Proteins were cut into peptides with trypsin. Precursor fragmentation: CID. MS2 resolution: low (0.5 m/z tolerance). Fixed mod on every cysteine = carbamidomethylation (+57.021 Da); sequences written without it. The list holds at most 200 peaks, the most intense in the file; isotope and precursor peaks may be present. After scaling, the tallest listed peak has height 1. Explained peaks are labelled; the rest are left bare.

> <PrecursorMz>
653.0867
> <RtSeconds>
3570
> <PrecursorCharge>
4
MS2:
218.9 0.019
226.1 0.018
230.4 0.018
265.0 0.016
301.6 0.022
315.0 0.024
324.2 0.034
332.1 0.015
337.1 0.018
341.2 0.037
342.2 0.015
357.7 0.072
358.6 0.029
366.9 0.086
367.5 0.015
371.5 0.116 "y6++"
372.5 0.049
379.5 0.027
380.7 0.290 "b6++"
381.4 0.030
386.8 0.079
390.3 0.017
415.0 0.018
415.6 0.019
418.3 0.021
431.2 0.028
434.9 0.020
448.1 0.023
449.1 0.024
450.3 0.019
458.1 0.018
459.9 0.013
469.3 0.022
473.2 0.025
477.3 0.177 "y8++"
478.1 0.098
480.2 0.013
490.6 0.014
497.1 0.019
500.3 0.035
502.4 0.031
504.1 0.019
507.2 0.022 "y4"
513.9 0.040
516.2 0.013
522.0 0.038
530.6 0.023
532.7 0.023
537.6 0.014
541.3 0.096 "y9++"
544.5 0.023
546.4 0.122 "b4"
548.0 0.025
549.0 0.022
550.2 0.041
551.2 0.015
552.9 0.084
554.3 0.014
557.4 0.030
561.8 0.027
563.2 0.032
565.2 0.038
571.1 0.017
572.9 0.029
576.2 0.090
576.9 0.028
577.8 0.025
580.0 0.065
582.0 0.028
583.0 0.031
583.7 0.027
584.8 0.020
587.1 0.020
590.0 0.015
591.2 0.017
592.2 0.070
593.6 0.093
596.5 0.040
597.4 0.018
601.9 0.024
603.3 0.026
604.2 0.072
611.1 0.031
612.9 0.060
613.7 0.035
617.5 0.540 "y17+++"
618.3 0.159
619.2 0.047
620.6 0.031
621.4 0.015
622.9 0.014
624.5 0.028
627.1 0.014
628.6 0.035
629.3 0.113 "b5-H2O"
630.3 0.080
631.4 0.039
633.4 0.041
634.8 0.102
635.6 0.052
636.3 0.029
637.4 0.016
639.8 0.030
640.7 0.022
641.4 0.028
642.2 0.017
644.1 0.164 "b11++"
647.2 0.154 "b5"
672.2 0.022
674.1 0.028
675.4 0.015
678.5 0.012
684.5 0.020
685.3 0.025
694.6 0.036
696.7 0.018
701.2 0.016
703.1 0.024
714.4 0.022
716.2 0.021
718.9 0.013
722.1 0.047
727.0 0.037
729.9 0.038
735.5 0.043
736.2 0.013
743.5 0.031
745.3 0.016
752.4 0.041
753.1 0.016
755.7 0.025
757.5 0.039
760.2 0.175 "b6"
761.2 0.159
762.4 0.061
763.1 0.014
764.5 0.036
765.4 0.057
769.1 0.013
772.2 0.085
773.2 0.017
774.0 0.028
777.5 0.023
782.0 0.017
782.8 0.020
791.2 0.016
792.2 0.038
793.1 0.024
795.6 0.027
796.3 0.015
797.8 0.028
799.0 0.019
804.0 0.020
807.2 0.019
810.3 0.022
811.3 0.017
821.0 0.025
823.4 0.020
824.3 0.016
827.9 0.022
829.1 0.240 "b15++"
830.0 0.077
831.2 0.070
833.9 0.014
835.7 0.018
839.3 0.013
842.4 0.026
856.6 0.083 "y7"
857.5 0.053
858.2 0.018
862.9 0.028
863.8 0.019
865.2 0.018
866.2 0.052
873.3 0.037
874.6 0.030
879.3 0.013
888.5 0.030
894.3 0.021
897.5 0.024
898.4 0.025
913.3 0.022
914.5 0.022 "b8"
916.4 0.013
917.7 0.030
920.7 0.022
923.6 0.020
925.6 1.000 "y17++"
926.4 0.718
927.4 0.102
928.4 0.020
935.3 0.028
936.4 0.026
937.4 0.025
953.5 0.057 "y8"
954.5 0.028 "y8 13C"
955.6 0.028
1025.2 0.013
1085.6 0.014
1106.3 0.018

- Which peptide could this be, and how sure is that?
  RQFNTIPGLMEGLAKPDYATCVK (99%)

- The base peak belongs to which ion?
  The annotation at m/z 925.6 is y17++, which stands for the last 17 residues (PGLMEGLAKPDYATCVK), charge 2+.

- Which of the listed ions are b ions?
  b4, b5, b6, b8, b11 and b15.

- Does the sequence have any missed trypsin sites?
  1, after R1.

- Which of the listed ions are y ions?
  y4, y6, y7, y8, y9 and y17.